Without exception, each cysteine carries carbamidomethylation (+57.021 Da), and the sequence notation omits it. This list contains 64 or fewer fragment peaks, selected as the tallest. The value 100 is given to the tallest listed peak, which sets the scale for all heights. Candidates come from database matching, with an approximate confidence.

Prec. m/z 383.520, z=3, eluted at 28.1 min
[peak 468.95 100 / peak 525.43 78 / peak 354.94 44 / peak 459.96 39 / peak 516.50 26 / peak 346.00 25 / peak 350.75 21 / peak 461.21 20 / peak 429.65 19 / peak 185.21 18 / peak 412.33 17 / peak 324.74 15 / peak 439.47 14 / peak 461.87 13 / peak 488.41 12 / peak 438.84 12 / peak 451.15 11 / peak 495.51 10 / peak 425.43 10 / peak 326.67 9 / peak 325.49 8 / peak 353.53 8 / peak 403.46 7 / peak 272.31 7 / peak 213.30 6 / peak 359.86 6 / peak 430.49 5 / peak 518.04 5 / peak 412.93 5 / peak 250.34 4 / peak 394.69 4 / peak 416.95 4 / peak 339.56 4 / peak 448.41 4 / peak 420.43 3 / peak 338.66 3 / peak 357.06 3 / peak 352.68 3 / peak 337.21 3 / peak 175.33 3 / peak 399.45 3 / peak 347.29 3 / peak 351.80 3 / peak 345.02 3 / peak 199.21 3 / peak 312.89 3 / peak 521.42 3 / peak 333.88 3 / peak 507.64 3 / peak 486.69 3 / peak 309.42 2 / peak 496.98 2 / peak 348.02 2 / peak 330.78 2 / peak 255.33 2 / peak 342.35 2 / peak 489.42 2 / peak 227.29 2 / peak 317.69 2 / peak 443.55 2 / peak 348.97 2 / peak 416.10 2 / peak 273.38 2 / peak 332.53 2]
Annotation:
a2 185.21
b2 213.30
y2 272.31
y7^2 412.33
b8^2 439.47
y8-H2O^2 459.96
y8^2 468.95
y9^2 525.43
Sequence: VLLDGVQNPR plus a calcium ion in place of two protons (+37.947 Da), site not determined, probability 70%
Precursor neutral mass: 1147.538 Da

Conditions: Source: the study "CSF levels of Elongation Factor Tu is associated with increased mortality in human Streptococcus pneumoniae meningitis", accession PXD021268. Taxon: Homo sapiens. Experimental condition: material: cerebrospinal fluid; clinical group: pneumococcal meningitis; time: hospital admission, before antibiotics. The digestion used trypsin. Fragmentation: CID; instrument: LTQ Orbitrap. MS2 resolution: low (0.5 m/z tolerance).